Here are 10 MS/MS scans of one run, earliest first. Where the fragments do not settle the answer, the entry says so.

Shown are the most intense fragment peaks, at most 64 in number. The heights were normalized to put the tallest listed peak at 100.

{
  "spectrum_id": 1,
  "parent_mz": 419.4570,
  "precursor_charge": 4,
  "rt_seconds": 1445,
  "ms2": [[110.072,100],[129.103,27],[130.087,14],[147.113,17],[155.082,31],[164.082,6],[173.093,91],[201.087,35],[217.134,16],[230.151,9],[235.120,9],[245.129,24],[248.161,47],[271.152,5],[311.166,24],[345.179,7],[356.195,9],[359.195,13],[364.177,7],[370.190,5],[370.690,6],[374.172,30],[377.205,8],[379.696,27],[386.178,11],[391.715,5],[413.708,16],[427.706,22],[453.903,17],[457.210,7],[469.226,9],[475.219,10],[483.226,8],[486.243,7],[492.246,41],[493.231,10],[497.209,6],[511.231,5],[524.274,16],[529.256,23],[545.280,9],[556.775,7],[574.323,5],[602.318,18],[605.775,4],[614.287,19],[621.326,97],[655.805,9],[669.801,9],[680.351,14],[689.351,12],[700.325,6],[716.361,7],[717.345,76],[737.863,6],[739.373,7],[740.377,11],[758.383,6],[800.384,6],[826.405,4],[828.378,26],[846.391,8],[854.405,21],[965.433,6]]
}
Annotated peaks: y1 at 147.11 | y2 at 248.16 | y3 at 377.21 | y4 at 524.27 | y5 at 621.33 | y5²⁺ at 311.17 | y6 at 758.38 | y6²⁺ at 379.70 | y9²⁺ at 545.28 | y12²⁺ at 680.35 | y12³⁺ at 453.90 | y13²⁺ at 737.86 | y13³⁺ at 492.25 | b2 at 201.09 | y1-H2O at 129.10 | y1-NH3 at 130.09 | y2-H2O at 230.15 | y3-H2O at 359.20 | y6-H2O at 740.38 | y6-H2O²⁺ at 370.69 | a2 at 173.09 | internal-PF-CO at 217.13 | internal-PH at 235.12 | internal-PF at 245.13 | internal-GGR at 271.15 | internal-PFE at 374.17 | internal-N(deam)GGR at 386.18 | internal-PFET at 475.22 | internal-HPFE at 511.23 | immonium H at 110.07
Top candidate: AEN(deam)GGRPPHHPFETK, very high
Species: Homo sapiens

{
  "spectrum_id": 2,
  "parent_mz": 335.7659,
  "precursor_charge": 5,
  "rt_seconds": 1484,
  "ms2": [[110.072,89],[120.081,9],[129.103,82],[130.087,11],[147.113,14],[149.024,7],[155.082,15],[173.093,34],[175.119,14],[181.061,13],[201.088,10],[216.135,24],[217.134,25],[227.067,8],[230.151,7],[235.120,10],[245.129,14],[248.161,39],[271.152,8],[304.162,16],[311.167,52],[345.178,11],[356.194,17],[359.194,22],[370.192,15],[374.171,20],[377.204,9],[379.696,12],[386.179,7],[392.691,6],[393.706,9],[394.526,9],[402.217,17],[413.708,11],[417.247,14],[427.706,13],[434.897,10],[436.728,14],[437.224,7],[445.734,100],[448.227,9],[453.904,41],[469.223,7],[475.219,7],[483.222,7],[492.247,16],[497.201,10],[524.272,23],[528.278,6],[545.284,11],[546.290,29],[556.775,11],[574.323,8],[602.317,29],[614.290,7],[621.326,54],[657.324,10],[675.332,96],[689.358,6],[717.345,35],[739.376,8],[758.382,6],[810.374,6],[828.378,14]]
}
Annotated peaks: y1 at 147.11 | y2 at 248.16 | y3 at 377.20 | y4 at 524.27 | y5 at 621.33 | y5²⁺ at 311.17 | y6 at 758.38 | y6²⁺ at 379.70 | y7²⁺ at 448.23 | y9²⁺ at 545.28 | y11³⁺ at 434.90 | y12³⁺ at 453.90 | y13³⁺ at 492.25 | b2 at 201.09 | y1-H2O at 129.10 | y1-NH3 at 130.09 | y2-H2O at 230.15 | y3-H2O at 359.19 | a2 at 173.09 | internal-GGR at 271.15 | internal-PFE at 374.17 | internal-N(deam)GGR at 386.18 | internal-PFET at 475.22 | immonium H at 110.07 | immonium F at 120.08
Top candidate: AEN(deam)GGRPPHHPFETK, very high
Species: Homo sapiens

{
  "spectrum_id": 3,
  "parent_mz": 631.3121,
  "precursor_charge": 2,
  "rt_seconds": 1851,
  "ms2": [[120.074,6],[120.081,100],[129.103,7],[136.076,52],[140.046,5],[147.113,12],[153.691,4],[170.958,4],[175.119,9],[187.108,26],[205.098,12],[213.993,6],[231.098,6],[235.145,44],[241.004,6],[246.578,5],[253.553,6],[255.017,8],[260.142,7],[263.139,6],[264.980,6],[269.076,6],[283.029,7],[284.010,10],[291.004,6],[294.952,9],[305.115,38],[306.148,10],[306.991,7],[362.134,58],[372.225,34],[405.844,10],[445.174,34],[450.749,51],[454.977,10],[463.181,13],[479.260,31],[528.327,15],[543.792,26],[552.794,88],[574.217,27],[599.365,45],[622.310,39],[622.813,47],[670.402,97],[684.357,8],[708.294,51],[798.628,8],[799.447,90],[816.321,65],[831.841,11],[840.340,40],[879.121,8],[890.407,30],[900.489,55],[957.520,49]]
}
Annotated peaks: y1 at 147.11 | y3 at 372.23 | y4 at 528.33 | y5 at 599.37 | y6 at 670.40 | y7 at 799.45 | y8 at 900.49 | y8²⁺ at 450.75 | y9 at 957.52 | y9²⁺ at 479.26 | y10²⁺ at 552.79 | b2 at 305.12 | b3 at 362.13 | b4 at 463.18 | b8 at 890.41 | y1-H2O at 129.10 | y10-H2O²⁺ at 543.79 | b4-H2O at 445.17 | b5-H2O at 574.22 | p-H2O²⁺ at 622.31 | internal-FG at 205.10 | internal-TE at 231.10 | internal-FGT at 306.15 | immonium F at 120.08 | p-H2O²⁺ isotope at 622.81
Top candidate: (ac)-DFGTEAARPQK, very high
Species: Homo sapiens

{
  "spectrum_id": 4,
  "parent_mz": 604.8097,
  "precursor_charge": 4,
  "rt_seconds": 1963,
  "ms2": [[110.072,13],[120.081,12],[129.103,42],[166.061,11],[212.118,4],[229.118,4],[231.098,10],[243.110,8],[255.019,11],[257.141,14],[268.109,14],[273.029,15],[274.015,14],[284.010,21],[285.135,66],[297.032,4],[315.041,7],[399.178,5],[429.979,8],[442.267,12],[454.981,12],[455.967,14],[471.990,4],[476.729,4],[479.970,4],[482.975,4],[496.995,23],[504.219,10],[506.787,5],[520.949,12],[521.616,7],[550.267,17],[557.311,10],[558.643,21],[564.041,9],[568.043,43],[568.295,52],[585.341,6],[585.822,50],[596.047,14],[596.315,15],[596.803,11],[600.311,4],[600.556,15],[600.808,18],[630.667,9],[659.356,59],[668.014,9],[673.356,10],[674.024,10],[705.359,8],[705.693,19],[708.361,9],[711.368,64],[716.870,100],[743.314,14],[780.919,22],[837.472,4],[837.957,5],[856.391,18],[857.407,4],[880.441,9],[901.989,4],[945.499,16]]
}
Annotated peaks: y8²⁺ at 442.27 | y9²⁺ at 506.79 | y10²⁺ at 557.31 | y11²⁺ at 585.82 | y12²⁺ at 659.36 | y13²⁺ at 716.87 | y14²⁺ at 780.92 | y14³⁺ at 520.95 | y15³⁺ at 558.64 | y16²⁺ at 901.99 | y17²⁺ at 945.50 | y17³⁺ at 630.67 | y18³⁺ at 673.36 | y19³⁺ at 711.37 | y20⁴⁺ at 568.04 | b2 at 285.14 | b3 at 399.18 | b6 at 743.31 | b7 at 856.39 | b9²⁺ at 550.27 | y13-NH3²⁺ at 708.36 | a2 at 257.14 | p-H2O⁴⁺ at 600.31 | p-NH3⁴⁺ at 600.56 | internal-TE at 231.10 | internal-NQ at 243.11 | immonium H at 110.07 | immonium F at 120.08 | y20⁴⁺ isotope at 568.30 | p-NH3⁴⁺ isotope at 600.81
Top candidate: FHNQSELKDFGTEAARPQKGR, very high
Species: Homo sapiens

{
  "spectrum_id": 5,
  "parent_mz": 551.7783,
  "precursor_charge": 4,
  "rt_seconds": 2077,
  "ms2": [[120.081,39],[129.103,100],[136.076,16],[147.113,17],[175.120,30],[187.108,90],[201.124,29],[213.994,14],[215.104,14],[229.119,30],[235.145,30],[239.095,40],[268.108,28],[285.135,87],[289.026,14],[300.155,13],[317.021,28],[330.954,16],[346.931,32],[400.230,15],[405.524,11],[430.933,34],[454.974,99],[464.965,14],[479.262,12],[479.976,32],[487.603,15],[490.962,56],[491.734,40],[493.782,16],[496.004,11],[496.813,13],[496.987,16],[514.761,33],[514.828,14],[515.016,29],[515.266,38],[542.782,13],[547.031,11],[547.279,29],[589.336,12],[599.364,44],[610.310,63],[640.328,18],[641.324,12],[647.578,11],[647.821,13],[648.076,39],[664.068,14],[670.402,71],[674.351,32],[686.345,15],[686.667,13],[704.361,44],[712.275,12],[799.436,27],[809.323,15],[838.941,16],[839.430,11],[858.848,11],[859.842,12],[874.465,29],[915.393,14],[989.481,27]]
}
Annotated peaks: y1 at 147.11 | y5 at 599.36 | y6 at 670.40 | y7 at 799.44 | y7²⁺ at 400.23 | y9²⁺ at 479.26 | y11²⁺ at 610.31 | y12²⁺ at 674.35 | y13³⁺ at 487.60 | y15²⁺ at 838.94 | y17³⁺ at 640.33 | y18⁴⁺ at 514.76 | b2 at 285.14 | b18³⁺ at 686.35 | y1-H2O at 129.10 | p-H2O⁴⁺ at 547.03 | p-NH3⁴⁺ at 547.28 | immonium F at 120.08 | y18⁴⁺ isotope at 515.02 | y18⁴⁺ 2nd isotope at 515.27
Top candidate: FHNQSELKDFGTEAARPQK at M+1, high
Species: Homo sapiens

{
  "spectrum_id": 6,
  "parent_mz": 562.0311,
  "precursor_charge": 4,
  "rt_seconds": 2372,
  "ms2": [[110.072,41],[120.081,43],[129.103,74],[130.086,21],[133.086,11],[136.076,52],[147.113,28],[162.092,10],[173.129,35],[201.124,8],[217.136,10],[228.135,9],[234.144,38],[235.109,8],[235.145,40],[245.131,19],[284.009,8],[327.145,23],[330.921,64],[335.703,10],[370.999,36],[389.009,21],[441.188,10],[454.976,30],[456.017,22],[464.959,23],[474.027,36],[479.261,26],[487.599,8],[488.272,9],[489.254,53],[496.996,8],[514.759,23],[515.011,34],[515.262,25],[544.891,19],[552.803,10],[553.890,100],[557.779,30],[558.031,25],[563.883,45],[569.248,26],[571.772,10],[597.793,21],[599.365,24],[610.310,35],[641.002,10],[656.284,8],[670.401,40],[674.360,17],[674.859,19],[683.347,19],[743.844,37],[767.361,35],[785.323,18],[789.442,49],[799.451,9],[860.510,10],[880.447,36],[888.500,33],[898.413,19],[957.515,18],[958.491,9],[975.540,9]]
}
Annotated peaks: y1 at 147.11 | y5 at 599.37 | y6 at 670.40 | y6²⁺ at 335.70 | y7 at 799.45 | y9 at 957.52 | y9²⁺ at 479.26 | y10²⁺ at 552.80 | y11²⁺ at 610.31 | y12²⁺ at 674.36 | y13³⁺ at 487.60 | y18⁴⁺ at 514.76 | b2 at 327.15 | b3 at 441.19 | b4 at 569.25 | b5 at 656.28 | b6 at 785.32 | b7 at 898.41 | y1-H2O at 129.10 | y1-NH3 at 130.09 | a1 at 162.09 | p-NH3⁴⁺ at 557.78 | immonium H at 110.07 | immonium F at 120.08 | y18⁴⁺ isotope at 515.01 | y18⁴⁺ 2nd isotope at 515.26 | p-NH3⁴⁺ isotope at 558.03 | y12²⁺ isotope at 674.86
Top candidate: (ac)-FHNQSELKDFGTEAARPQK, very high
Species: Homo sapiens

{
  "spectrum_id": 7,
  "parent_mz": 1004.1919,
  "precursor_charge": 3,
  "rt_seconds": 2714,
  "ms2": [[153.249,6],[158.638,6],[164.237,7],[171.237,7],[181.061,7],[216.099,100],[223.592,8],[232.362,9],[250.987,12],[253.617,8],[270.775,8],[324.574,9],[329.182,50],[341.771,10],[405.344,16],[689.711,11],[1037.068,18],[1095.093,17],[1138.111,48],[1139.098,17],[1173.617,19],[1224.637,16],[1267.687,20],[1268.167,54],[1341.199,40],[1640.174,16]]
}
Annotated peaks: y18²⁺ at 1037.07 | y20²⁺ at 1138.11 | y21²⁺ at 1173.62 | y24²⁺ at 1341.20 | b2 at 216.10 | b3 at 329.18
Top candidate: SQIFSTASDNQPTVTIKVYEGERPLTK at M+1, low

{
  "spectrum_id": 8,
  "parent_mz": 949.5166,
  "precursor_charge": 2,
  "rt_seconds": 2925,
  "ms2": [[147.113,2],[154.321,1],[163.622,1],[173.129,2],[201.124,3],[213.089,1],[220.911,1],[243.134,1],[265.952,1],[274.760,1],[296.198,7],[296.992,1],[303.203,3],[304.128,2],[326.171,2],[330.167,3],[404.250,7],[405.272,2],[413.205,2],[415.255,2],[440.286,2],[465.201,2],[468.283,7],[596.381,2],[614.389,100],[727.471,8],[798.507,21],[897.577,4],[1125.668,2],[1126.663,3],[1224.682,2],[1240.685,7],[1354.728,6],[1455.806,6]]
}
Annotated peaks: y1 at 147.11 | y3 at 303.20 | y4 at 404.25 | y6 at 614.39 | y7 at 727.47 | y8 at 798.51 | y9 at 897.58 | y11 at 1125.67 | y12 at 1240.69 | y13 at 1354.73 | b2 at 201.12 | y6-H2O at 596.38 | y9-H2O²⁺ at 440.29 | b3-H2O at 296.20 | a2 at 173.13 | internal-LE at 243.13 | internal-SLE at 330.17 | internal-PLTGV at 468.28
Top candidate: ISLETNN(deam)NNVAIPLTGVK, low; or ISLETNNNDVAIPLTGVK, very low; or ISLETNNNN(deam)VAIPLTGVK, very low; or ISLETNNN(deam)NVAIPLTGVK, very low

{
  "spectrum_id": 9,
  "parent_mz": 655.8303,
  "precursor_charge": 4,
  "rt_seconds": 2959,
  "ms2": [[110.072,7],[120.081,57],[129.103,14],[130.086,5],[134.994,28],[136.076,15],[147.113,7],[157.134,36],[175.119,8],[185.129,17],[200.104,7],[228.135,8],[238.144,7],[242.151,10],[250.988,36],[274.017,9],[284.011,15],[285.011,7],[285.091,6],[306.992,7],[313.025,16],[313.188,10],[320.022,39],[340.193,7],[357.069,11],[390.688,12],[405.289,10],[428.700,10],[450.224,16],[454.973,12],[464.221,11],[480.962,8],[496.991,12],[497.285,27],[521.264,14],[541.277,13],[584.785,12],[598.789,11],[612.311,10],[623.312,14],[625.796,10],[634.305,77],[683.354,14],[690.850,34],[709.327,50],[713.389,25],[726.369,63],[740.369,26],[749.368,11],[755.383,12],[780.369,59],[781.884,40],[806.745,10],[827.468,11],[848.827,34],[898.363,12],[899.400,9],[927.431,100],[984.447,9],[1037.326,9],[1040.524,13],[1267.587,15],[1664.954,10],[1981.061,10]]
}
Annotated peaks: y1 at 147.11 | y4 at 497.29 | y5 at 612.31 | y6 at 740.37 | y9²⁺ at 541.28 | y10²⁺ at 598.79 | y11²⁺ at 634.31 | y12²⁺ at 690.85 | y13²⁺ at 726.37 | b2 at 185.13 | b3 at 242.15 | b7 at 709.33 | b8 at 780.37 | b8²⁺ at 390.69 | b9 at 927.43 | b9²⁺ at 464.22 | b10 at 1040.52 | b11²⁺ at 584.79 | y1-H2O at 129.10 | y1-NH3 at 130.09 | y11-NH3²⁺ at 625.80 | y14-NH3²⁺ at 781.88 | a2 at 157.13 | internal-QA at 200.10 | internal-NI at 228.14 | internal-LQA at 313.19 | immonium H at 110.07 | immonium F at 120.08
Top candidate: ALGDHSQAFLQAIADNNIQDHNVK at M+1, high

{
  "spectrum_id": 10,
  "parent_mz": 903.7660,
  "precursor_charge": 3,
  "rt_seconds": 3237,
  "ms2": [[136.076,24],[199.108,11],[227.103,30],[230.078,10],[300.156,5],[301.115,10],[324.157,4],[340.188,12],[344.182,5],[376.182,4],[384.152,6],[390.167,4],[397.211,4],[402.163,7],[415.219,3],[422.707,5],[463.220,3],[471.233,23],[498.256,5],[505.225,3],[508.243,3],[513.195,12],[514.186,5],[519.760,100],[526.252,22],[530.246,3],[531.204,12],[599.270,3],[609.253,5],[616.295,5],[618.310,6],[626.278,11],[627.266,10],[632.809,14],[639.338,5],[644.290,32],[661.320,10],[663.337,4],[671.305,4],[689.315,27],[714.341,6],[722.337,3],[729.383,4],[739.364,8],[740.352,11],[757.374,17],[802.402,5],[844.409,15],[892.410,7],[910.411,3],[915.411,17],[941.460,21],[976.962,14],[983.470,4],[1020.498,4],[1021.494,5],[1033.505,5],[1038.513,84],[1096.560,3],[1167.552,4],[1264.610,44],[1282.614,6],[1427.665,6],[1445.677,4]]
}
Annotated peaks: y3 at 376.18 | y4 at 505.23 | y5 at 618.31 | y7 at 844.41 | y7²⁺ at 422.71 | y8 at 941.46 | y8²⁺ at 471.23 | y9 at 1038.51 | y9²⁺ at 519.76 | y10 at 1167.55 | y11 at 1264.61 | y11²⁺ at 632.81 | y12 at 1427.67 | y12²⁺ at 714.34 | y17²⁺ at 976.96 | y18²⁺ at 1033.51 | b2 at 230.08 | b3 at 301.12 | b4 at 402.16 | b5 at 531.20 | b6 at 644.29 | b7 at 757.37 | b9 at 983.47 | b10 at 1096.56 | b12 at 1282.61 | b13 at 1445.68 | y9-H2O at 1020.50 | y9-NH3 at 1021.49 | b4-H2O at 384.15 | b5-H2O at 513.20 | b6-H2O at 626.28 | b6-NH3 at 627.27 | b7-H2O at 739.36 | b7-NH3 at 740.35 | a6 at 616.30 | a7 at 729.38 | internal-PE-CO at 199.11 | internal-PE at 227.10 | internal-ELG at 300.16 | internal-PEP at 324.16 | internal-IPE at 340.19 | internal-TEI at 344.18 | internal-EYP at 390.17 | internal-PELG at 397.21 | internal-ATEI at 415.22 | internal-LGEY at 463.22 | internal-PELGE at 526.25 | internal-PPPELE at 663.34 | internal-PELGEY at 689.32 | immonium Y at 136.08
Top candidate: NDATEIIPELGEYPEPPPELENN(deam)K, moderate; or NDATEIIPELGEYPEPPPELEN(deam)NK, very low
Species: Homo sapiens

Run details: Derived from Homo sapiens. enzyme=trypsin. Fragmentation type: HCD.